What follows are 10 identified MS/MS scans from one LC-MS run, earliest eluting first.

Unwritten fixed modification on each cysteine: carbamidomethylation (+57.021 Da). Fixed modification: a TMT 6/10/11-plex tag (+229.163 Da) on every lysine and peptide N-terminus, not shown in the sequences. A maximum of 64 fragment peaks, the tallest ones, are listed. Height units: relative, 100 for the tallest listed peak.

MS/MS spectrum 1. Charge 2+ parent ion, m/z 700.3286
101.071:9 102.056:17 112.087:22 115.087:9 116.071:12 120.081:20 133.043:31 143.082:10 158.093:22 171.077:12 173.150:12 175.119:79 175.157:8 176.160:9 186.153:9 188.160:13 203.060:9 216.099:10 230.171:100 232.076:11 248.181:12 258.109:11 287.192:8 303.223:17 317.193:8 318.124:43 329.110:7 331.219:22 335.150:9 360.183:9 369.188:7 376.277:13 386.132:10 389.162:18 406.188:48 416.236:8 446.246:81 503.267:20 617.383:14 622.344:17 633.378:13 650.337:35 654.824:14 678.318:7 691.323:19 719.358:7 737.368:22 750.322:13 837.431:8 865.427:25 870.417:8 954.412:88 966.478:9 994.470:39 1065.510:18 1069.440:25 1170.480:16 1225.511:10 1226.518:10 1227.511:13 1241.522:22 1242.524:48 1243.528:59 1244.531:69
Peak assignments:
y1 +R 175.119
y2 +C 335.150
y3 +A 406.188
y6 +SQE 750.322
y8 +GF 954.412
y9 +D 1069.440
b1 +T 331.219
b2 +D 446.246
b3 +G 503.267
b4 +F 650.337
b5 +S 737.368
b6 +Q 865.427
b7 +E 994.470
b8 +A 1065.510
y1-NH3 158.093
y2-NH3 318.124
y3-NH3 389.162
b5-H2O 719.358
a1 303.223
a4 622.344
a6 837.431
a7 966.478
parent-H2O²⁺ 691.323
internal-SQ 216.099
internal-AC 232.076
internal-QE 258.109
imm. Q 101.071
imm. E 102.056
imm. R-NH3 112.087
imm. F 120.081
imm. C(cam) 133.043
cleaved tag 230.171
Call: TDGFSQEACR
Est. probability: 99%
Modified residues: only the fixed ones | Calculated monoisotopic mass: 1398.6401 Da | Order not shown by the fragments: none

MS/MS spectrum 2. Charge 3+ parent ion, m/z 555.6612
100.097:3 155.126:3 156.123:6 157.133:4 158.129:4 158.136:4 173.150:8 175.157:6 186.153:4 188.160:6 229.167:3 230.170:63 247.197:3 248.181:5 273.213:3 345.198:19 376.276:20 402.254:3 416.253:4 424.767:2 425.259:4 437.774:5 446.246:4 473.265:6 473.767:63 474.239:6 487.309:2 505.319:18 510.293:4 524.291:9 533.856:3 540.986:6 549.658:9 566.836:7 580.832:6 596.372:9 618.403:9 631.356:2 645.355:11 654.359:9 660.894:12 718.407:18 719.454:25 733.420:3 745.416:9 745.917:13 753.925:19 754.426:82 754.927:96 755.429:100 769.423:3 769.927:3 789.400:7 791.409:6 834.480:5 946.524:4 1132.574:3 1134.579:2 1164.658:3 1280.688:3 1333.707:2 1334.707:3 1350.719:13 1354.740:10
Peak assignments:
y1 +K 376.276
y2 +E 505.319
y3 +I 618.403
y4 +T 719.454
y5 +D 834.480
y6²⁺ +K 596.372
y7²⁺ +E 660.894
b1 +D 345.198
b2 +E 474.239
b3²⁺ +K 416.253
b4 +D 946.524
b4²⁺ 473.767
b5²⁺ +T 524.291
b6²⁺ +I 580.832
b7²⁺ +E 645.355
y2-H2O 487.309
a2 446.246
parent-H2O³⁺ 549.658
cleaved tag 230.170
Call: DEKDTIEK
Est. probability: 99%
Modified residues: only the fixed ones | Calculated monoisotopic mass: 1663.9601 Da | Order not shown by the fragments: none

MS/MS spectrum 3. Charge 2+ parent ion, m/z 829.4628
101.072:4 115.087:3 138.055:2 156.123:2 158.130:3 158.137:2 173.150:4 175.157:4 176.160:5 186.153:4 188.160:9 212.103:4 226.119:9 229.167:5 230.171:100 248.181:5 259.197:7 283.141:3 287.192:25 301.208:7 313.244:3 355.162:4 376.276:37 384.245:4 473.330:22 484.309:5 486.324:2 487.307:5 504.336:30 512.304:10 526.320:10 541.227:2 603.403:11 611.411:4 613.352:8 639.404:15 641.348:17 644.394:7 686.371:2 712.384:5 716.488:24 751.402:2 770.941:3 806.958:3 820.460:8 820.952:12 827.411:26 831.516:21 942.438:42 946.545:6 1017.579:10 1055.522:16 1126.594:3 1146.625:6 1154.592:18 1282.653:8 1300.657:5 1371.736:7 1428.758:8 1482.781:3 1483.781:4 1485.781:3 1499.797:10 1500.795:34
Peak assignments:
y1 +K 376.276
y2 +Q 504.336
y3 +V 603.403
y4 +L 716.488
y5 +D 831.516
y6 +D 946.545
y7 +A 1017.579
y8 +E 1146.625
y10 +PQ 1371.736
y10²⁺ 686.371
b1 +G 287.192
b2 +P 384.245
b3 +Q 512.304
b4 +E 641.348
b5 +A 712.384
b6 +D 827.411
b7 +D 942.438
b8 +L 1055.522
b9 +V 1154.592
b10 +Q 1282.653
y2-H2O 486.324
y2-NH3 487.307
a1 259.197
a3 484.309
a4 613.352
a9 1126.594
parent-H2O²⁺ 820.460
parent-NH3²⁺ 820.952
internal-PQ 226.119
internal-PQE 355.162
internal-PQEAD 541.227
imm. Q 101.072
cleaved tag 230.171
Call: GPQEADDLVQK
Est. probability: 99%
Modified residues: only the fixed ones | Calculated monoisotopic mass: 1656.9088 Da | Order not shown by the fragments: none

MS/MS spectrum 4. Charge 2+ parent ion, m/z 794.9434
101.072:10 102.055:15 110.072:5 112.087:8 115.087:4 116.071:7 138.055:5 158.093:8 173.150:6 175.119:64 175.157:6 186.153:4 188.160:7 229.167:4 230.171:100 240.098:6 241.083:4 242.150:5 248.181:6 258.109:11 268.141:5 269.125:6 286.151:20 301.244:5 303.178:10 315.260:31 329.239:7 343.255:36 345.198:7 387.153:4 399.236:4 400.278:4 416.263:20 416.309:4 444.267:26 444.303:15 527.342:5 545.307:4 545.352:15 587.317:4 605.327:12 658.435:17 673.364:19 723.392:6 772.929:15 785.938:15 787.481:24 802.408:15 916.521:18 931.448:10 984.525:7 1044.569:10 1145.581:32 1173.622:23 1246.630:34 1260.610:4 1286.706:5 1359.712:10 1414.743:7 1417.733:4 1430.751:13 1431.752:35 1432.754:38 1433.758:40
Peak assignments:
y1 +R 175.119
y2 +Q 303.178
y3 +I 416.263
y4 +E 545.307
y5 +Q 673.364
y6 +E 802.408
y7 +E 931.448
y9 +TL 1145.581
y10 +T 1246.630
b1 +L 343.255
b2 +T 444.303
b3 +T 545.352
b4 +L 658.435
b5 +E 787.481
b6 +E 916.521
b8 +QE 1173.622
b9 +I 1286.706
y1-NH3 158.093
y2-NH3 286.151
y3-NH3 399.236
b3-H2O 527.342
a1 315.260
a2 416.309
parent-H2O²⁺ 785.938
internal-EQ-H2O 240.098
internal-IQ 242.150
internal-EQ 258.109
internal-EEQ 387.153
imm. Q 101.072
imm. E 102.055
imm. R-NH3 112.087
cleaved tag 230.171
Call: LTTLEEQEIQR
Est. probability: 99%
Modified residues: only the fixed ones | Calculated monoisotopic mass: 1587.8671 Da | Order not shown by the fragments: none

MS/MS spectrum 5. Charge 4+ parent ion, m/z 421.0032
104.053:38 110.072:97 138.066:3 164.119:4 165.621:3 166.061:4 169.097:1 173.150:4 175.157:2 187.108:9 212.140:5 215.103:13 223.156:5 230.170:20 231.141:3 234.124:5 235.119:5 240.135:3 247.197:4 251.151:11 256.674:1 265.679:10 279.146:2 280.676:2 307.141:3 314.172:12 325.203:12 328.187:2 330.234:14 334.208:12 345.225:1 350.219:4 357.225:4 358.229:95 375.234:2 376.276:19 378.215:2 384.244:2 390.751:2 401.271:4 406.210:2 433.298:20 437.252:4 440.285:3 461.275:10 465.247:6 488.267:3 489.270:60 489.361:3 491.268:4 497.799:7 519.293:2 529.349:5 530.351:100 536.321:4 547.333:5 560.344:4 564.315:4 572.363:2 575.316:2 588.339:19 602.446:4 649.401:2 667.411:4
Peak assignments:
y1 +K 376.276
y2 +G 433.298
y3 +P 530.351
y3²⁺ 265.679
y4 +H 667.411
y4²⁺ 334.208
y5²⁺ +L 390.751
y6²⁺ +V 440.285
y7²⁺ +D 497.799
y8²⁺ +V 547.333
b1 +Q 358.229
b2 +M 489.270
b3 +V 588.339
y4-H2O 649.401
a1 330.234
a2 461.275
a3 560.344
internal-VD-CO 187.108
internal-VD 215.103
internal-LH-CO 223.156
internal-HP 235.119
internal-LH 251.151
internal-VVD 314.172
internal-DVL 328.187
internal-VLH 350.219
internal-DVLH 465.247
imm. M 104.053
imm. H 110.072
cleaved tag 230.170
Call: QMVVDVLHPGK
Est. probability: 99%
Modified residues: only the fixed ones | Calculated monoisotopic mass: 1679.9798 Da | Order not shown by the fragments: none

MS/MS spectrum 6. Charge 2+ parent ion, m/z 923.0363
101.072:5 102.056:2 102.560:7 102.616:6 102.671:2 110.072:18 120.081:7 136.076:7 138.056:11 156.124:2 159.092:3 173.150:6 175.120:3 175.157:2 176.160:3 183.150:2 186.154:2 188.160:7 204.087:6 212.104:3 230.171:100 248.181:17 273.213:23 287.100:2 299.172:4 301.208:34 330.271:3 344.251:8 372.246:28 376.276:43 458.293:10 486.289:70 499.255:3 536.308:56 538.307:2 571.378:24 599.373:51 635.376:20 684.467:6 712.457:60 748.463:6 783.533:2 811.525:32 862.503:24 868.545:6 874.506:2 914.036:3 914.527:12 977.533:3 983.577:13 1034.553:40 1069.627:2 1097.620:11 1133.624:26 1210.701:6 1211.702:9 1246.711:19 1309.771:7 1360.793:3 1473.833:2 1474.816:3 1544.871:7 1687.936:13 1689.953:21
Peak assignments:
y1 +K 376.276
y2 +C 536.308
y3 +V 635.376
y4 +L 748.463
y5 +N 862.503
y6 +D 977.533
y7 +G 1034.553
y8 +V 1133.624
y9 +L 1246.711
y11 +NI 1473.833
y12 +A 1544.871
b1 +A 301.208
b2 +A 372.246
b3 +N 486.289
b4 +I 599.373
b5 +L 712.457
b6 +V 811.525
b7 +G 868.545
b8 +D 983.577
b9 +N 1097.620
b10 +L 1210.701
b11 +V 1309.771
a1 273.213
a2 344.251
a3 458.293
a4 571.378
a5 684.467
a6 783.533
a9 1069.627
parent-H2O²⁺ 914.036
parent-NH3²⁺ 914.527
internal-GDN 287.100
internal-ANI 299.172
cleaved tag 230.171
b10+i 1211.702
Call: AANILVGDNLVCK
Est. probability: 99%
Modified residues: only the fixed ones | Calculated monoisotopic mass: 1844.0595 Da | Order not shown by the fragments: none

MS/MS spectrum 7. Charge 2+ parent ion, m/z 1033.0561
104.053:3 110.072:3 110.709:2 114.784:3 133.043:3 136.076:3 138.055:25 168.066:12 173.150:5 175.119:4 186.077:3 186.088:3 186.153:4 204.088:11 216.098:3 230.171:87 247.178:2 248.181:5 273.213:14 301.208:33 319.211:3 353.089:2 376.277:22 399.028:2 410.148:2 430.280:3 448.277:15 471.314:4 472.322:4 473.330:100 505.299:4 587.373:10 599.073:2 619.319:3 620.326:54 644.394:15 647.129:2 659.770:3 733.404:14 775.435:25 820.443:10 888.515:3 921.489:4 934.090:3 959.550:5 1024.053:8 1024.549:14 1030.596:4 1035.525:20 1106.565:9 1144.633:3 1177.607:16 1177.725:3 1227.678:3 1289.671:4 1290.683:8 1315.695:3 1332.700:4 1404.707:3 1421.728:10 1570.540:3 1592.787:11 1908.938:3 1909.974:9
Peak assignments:
y1 +K 376.277
y2 +P 473.330
y3 +N 587.373
y4 +G 644.394
y5 +M 775.435
y6 +I 888.515
y7 +A 959.550
y8 +A 1030.596
y9 +N 1144.633
y11 +ST 1332.700
b1 +A 301.208
b2 +F 448.277
b3 +G 505.299
b4 +D 620.326
b5 +L 733.404
b6 +S 820.443
b7 +T 921.489
b8 +N 1035.525
b9 +A 1106.565
b10 +A 1177.607
b11 +I 1290.683
b12 +M 1421.728
b14 +GN 1592.787
y10-H2O 1227.678
y11-NH3 1315.695
b12-NH3 1404.707
a1 273.213
parent-H2O²⁺ 1024.053
parent-NH3²⁺ 1024.549
internal-NA 186.088
internal-TN 216.098
imm. M 104.053
cleaved tag 230.171
Call: AFGDLSTNAAIMGNPK
Est. probability: 90%
Modified residues: only the fixed ones | Calculated monoisotopic mass: 2064.1080 Da | Order not shown by the fragments: none

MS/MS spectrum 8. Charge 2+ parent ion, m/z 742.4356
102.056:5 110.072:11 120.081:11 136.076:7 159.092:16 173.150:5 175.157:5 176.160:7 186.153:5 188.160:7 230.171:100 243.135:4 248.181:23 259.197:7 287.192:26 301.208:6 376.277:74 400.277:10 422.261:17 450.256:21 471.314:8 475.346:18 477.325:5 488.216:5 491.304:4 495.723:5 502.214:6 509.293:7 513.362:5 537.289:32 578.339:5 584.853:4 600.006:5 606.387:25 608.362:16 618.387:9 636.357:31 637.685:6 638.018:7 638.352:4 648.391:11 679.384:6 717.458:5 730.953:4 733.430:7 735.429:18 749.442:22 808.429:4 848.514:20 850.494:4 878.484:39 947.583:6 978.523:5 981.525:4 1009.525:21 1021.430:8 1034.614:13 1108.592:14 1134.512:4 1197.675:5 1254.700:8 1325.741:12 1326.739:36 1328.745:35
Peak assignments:
y1 +K 376.277
y2 +V 475.346
y3 +M 606.387
y4 +E 735.429
y5 +L 848.514
y6 +V 947.583
y7 +S 1034.614
y8 +Y 1197.675
b1 +G 287.192
b2 +Y 450.256
b3 +S 537.289
b4 +V 636.357
b5 +L 749.442
b6 +E 878.484
b7 +M 1009.525
b8 +V 1108.592
a1 259.197
a2 422.261
a3 509.293
a4 608.362
a6 850.494
a7 981.525
parent-H2O²⁺ 733.430
internal-LE 243.135
imm. E 102.056
imm. Y 136.076
cleaved tag 230.171
Call: GYSVLEMVK
Est. probability: 99%
Modified residues: only the fixed ones | Calculated monoisotopic mass: 1482.8522 Da | Order not shown by the fragments: none

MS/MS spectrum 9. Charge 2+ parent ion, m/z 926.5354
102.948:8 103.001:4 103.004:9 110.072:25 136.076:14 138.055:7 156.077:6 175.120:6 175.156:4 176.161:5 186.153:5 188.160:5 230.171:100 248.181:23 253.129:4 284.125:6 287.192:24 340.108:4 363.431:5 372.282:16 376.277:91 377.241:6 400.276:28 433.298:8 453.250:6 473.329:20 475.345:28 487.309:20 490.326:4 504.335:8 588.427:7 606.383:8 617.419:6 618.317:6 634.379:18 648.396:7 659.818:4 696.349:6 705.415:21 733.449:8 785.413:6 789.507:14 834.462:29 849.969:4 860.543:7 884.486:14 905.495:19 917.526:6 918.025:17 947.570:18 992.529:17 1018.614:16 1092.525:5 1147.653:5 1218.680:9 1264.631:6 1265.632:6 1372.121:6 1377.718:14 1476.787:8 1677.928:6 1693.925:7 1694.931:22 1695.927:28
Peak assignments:
y1 +K 376.277
y2 +V 475.345
y3 +L 588.427
y5 +SN 789.507
y6 +A 860.543
y7 +S 947.570
y8 +A 1018.614
y9 +E 1147.653
y10 +A 1218.680
b1 +G 287.192
b2 +L 400.276
b3 +S 487.309
b4 +F 634.379
b5 +A 705.415
b6 +E 834.462
b7 +A 905.495
b8 +S 992.529
b11 +ASN 1264.631
b12 +L 1377.718
b13 +V 1476.787
a2 372.282
a4 606.383
parent-H2O²⁺ 917.526
parent-NH3²⁺ 918.025
cleaved tag 230.171
b11+i 1265.632
Call: GLSFAEASASNLVK
Est. probability: 99%
Modified residues: only the fixed ones | Calculated monoisotopic mass: 1851.0508 Da | Order not shown by the fragments: S10-N11

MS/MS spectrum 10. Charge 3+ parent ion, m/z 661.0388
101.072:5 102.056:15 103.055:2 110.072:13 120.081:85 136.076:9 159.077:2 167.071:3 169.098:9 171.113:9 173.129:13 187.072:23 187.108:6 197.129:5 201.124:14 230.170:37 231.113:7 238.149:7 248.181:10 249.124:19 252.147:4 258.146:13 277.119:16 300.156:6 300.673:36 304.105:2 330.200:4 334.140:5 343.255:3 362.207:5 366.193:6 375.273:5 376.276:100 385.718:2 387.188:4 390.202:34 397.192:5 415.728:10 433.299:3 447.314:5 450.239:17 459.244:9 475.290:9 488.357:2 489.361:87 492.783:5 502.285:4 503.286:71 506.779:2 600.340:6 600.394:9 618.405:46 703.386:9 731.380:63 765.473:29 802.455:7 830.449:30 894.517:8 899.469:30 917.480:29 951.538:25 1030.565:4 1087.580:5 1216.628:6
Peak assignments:
y1 +K 376.276
y2 +L 489.361
y3 +E 618.405
y4 +F 765.473
y5 +E 894.517
y6 +G 951.538
b1 +C 390.202
b2 +L 503.286
b3 +P 600.340
b4 +M 731.380
b5 +V 830.449
b6 +S 917.480
b7 +L 1030.565
b8 +G 1087.580
b9 +E 1216.628
y3-H2O 600.394
b6-H2O 899.469
a1 362.207
a2 475.290
a4 703.386
a5 802.455
internal-GE-CO 159.077
internal-VS-H2O 169.098
internal-LG 171.113
internal-SL-CO 173.129
internal-GE 187.072
internal-VS 187.108
internal-SL 201.124
internal-EF-CO 249.124
internal-SLG 258.146
internal-EF 277.119
internal-LGE 300.156
internal-GEF 334.140
internal-SLGE 387.188
imm. E 102.056
imm. F 120.081
cleaved tag 230.170
Call: CLPMVSLGEFELK
Est. probability: 99%
Modified residues: only the fixed ones | Calculated monoisotopic mass: 1980.0830 Da | Order not shown by the fragments: none

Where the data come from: Organism of origin: Oreochromis niloticus niloticus. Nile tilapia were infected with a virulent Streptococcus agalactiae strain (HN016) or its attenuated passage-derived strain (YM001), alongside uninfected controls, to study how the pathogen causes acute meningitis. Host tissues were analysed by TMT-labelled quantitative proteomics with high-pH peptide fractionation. Tissue lysis in urea/SDS, reduction, alkylation, trypsin digestion, TMT labelling, pooling, high-pH reversed-phase fractionation, then nanoLC C18 with Q Exactive MS/MS (m/z 350-1300). The sample: fraction: 5. The digest was prepared with trypsin. Mass spectrometer Q Exactive, fragmentation HCD.